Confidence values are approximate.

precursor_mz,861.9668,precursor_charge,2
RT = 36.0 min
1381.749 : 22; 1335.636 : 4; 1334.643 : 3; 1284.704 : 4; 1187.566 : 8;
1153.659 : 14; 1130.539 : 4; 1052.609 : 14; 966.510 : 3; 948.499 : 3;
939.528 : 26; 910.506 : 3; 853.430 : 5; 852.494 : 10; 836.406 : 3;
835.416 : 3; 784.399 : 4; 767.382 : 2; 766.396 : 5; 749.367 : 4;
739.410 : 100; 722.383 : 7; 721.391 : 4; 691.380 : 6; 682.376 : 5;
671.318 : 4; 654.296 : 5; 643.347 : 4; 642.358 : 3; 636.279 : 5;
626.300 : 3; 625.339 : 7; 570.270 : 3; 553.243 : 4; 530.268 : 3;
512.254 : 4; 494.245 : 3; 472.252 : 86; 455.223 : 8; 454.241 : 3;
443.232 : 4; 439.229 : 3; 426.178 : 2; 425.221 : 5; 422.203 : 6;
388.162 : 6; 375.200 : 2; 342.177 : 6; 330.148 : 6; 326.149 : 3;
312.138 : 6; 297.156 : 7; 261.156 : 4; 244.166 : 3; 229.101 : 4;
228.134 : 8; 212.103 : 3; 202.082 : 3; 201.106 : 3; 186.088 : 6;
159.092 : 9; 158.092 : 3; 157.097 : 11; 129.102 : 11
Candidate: GVANPMTISIPGIPNNK (confidence 0.99)
Molecular formula: C75H127N21O23S | Mass error: +3.3 ppm | Matched intensity: 82% | Backbone bonds with an ion: 13 of 16 | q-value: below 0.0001 | Source protein: Gliding motility-associated protein GldM (Celly_0757, F0RCB2) | Protein's organism: Cellulophaga lytica | Residues whose order the peaks leave open: G1-V2, G12-I13, N16-K17
Annotation:
1381.749 : 22 "y13"; 1335.636 : 4 "none"; 1334.643 : 3 "none"; 1284.704 : 4 "y12"; 1187.566 : 8 "none";
1153.659 : 14 "y11"; 1130.539 : 4 "none"; 1052.609 : 14 "y10"; 966.510 : 3 "b10-H2O"; 948.499 : 3 "none";
939.528 : 26 "y9"; 910.506 : 3 "none"; 853.430 : 5 "b9-H2O"; 852.494 : 10 "y8"; 836.406 : 3 "none";
835.416 : 3 "none"; 784.399 : 4 "b8"; 767.382 : 2 "b8-NH3"; 766.396 : 5 "b8-H2O"; 749.367 : 4 "none";
739.410 : 100 "y7"; 722.383 : 7 "y7-NH3"; 721.391 : 4 "none"; 691.380 : 6 "y13(2+)"; 682.376 : 5 "y13-H2O(2+)";
671.318 : 4 "b7"; 654.296 : 5 "b7-NH3"; 643.347 : 4 "int(PMTISI)"; 642.358 : 3 "y6"; 636.279 : 5 "none";
626.300 : 3 "none"; 625.339 : 7 "none"; 570.270 : 3 "b6"; 553.243 : 4 "b6-NH3"; 530.268 : 3 "int(PMTIS)";
512.254 : 4 "none"; 494.245 : 3 "none"; 472.252 : 86 "y4"; 455.223 : 8 "y4-NH3"; 454.241 : 3 "y4-H2O";
443.232 : 4 "int(PMTI)"; 439.229 : 3 "b5"; 426.178 : 2 "none"; 425.221 : 5 "none"; 422.203 : 6 "b5-NH3";
388.162 : 6 "none"; 375.200 : 2 "y3"; 342.177 : 6 "b4"; 330.148 : 6 "int(PMT)"; 326.149 : 3 "none";
312.138 : 6 "int(PMT-H2O)"; 297.156 : 7 "none"; 261.156 : 4 "y2"; 244.166 : 3 "none"; 229.101 : 4 "int(PM)";
228.134 : 8 "b3"; 212.103 : 3 "int(NP)"; 202.082 : 3 "none"; 201.106 : 3 "int(PM-CO)"; 186.088 : 6 "int(AN)";
159.092 : 9 "none"; 158.092 : 3 "int(AN-CO)"; 157.097 : 11 "b2"; 129.102 : 11 "a2"

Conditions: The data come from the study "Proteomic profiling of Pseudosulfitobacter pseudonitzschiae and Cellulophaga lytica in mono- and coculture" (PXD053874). The study covers Cellulophaga lytica and Pseudosulfitobacter pseudonitzschiae. The sample: material: cells from agar colonies; medium: RMAR agar (1.2% agar). Protein digestion was performed with trypsin. Mass spectrometer: Orbitrap Exploris 480. Fragmentation method: HCD.